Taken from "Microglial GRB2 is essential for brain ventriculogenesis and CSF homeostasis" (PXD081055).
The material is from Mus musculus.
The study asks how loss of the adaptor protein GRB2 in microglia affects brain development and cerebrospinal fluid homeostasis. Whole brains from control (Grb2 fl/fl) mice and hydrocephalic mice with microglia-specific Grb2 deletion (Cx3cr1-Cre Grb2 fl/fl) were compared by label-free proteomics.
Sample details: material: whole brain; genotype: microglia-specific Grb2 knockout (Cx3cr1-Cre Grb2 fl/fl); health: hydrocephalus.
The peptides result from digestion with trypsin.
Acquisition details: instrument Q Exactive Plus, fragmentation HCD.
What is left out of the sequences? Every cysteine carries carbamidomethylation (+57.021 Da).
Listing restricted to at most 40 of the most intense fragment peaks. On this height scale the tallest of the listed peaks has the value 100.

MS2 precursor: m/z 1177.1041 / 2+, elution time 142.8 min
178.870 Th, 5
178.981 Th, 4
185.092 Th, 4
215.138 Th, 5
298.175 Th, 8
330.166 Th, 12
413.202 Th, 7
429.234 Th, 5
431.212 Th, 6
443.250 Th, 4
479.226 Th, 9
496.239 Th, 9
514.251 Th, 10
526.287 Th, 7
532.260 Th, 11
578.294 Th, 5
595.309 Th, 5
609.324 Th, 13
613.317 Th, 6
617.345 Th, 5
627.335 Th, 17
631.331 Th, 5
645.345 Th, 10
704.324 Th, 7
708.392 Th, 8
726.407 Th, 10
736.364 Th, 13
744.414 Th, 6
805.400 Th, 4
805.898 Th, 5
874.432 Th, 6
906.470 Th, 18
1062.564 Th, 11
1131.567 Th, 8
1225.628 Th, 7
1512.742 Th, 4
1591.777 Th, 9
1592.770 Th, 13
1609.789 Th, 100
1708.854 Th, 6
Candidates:
* TTLTDLVPGTEYGVGISAVMNSK, 0.85
Formula: C102H169N25O36S
Calculated mass: 2352.1883 Da
Precursor mass error: +2.3 ppm
Share of listed intensity explained: 80%
Bonds covered: 10 of 22
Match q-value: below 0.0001
Measured neutral mass: 2352.194 Da
Order taken from the database: T1-D5, G9-E11, G13-V14, G15-I16, S17-A18, M20-K23
Peak annotations: [(185.092, "b2-H2O+"), (215.138, "internal TL"), (298.175, "b3-H2O+"), (330.166, "internal LTD"), (429.234, "internal TDLV"), (431.212, "internal TLTD"), (443.250, "internal LTDL"), (479.226, "y4+"), (514.251, "b5-H2O+"), (532.260, "b5+"), (578.294, "y5+"), (613.317, "y12++"), (627.335, "b6-H2O+"), (631.331, "y6-H2O+"), (645.345, "b6+"), (726.407, "b7-H2O+"), (736.364, "y7+"), (744.414, "b7+"), (805.400, "y16++"), (805.898, "y16++ isotope"), (906.470, "y9+"), (1062.564, "y11+"), (1225.628, "y12+"), (1512.742, "y15+"), (1591.777, "y16-H2O+"), (1592.770, "y16-NH3+"), (1609.789, "y16+"), (1708.854, "y17+")]